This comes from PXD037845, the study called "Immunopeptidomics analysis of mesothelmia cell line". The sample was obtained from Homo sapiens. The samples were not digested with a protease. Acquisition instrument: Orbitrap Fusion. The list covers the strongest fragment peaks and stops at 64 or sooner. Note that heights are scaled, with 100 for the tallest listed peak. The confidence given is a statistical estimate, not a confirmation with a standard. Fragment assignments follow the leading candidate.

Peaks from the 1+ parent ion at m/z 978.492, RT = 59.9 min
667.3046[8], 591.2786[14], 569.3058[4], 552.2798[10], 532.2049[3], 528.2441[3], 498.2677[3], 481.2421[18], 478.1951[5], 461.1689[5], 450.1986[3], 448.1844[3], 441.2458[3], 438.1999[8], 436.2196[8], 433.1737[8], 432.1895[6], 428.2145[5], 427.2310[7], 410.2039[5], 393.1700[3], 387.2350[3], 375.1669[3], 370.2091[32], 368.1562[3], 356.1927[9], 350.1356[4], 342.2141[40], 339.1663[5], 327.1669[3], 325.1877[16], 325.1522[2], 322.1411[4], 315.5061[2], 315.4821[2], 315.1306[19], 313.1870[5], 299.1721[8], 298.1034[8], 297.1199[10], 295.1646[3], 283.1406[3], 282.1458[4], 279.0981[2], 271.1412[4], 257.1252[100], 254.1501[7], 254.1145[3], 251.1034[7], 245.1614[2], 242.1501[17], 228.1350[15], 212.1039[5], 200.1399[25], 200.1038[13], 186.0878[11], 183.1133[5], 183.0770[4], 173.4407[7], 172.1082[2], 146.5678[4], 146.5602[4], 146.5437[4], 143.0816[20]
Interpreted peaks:
- 143.0816: b2
- 257.1252: b3
- 295.1646: y2
- 299.1721: ANI internal
- 313.1870: IQA internal
- 315.1306: QAD internal
- 342.2141: a4
- 350.1356: ADY internal
- 356.1927: NIQ internal
- 370.2091: b4
- 427.2310: ANIQ internal
- 428.2145: IQAD internal
- 478.1951: QADY internal
- 481.2421: b5-17
- 498.2677: b5
- 552.2798: b6-17
- 569.3058: b6
- 591.2786: y5-18
- 667.3046: b7-17
Candidate: AANIQADYL [secure]
PTMs: none
Calculated mass: 977.4818 Da
Cleavages seen: 6 of 8
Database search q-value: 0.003
Taxon: Homo sapiens
Neutral mass: 977.485 Da
Order taken from the database: Y8-L9